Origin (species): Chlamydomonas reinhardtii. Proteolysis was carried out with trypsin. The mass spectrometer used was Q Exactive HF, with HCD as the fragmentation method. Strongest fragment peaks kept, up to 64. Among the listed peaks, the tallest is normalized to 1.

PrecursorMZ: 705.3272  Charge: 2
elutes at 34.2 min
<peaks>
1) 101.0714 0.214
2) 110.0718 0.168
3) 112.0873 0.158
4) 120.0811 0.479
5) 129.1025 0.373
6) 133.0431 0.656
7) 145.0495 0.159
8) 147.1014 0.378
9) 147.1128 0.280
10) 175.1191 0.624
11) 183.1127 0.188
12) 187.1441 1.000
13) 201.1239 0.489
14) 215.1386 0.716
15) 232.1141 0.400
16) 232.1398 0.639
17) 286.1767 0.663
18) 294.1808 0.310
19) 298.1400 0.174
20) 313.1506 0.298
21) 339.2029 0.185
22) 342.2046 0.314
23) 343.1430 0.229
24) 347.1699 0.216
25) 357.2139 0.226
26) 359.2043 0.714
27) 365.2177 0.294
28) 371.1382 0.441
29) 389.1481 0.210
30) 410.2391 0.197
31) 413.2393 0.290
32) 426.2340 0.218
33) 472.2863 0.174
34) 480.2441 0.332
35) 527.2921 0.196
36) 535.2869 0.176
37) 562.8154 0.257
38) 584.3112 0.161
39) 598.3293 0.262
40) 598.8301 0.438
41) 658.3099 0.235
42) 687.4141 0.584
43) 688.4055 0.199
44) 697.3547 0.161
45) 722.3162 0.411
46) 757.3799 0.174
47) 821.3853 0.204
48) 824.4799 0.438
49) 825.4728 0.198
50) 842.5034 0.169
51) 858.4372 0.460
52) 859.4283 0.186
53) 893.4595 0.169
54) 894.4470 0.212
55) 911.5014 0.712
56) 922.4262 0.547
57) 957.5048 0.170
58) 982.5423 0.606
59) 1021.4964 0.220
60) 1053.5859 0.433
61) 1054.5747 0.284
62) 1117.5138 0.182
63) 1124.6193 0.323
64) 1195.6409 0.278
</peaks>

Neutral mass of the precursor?
Computed: 1408.640 Da. Method: (m/z − 1.00728) × 2.

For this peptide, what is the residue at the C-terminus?
R = arginine.

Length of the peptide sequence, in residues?
Its length is 12 residues.

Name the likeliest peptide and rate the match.
1. EVC(+57.02)VTVTM(+15.99)DPSR [99%]

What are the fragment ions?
{"112.0873": "Imm-R-NH3", "133.0431": "Imm-C(cam)", "175.1191": "y1", "201.1239": "a2", "359.2043": "y3", "371.1382": "b3-H2O", "389.1481": "b3", "722.3162": "y6", "757.3799": "y7-CH4SO", "821.3853": "y7", "858.4372": "y8-CH4SO", "922.4262": "y8", "957.5048": "y9-CH4SO", "1021.4964": "y9"}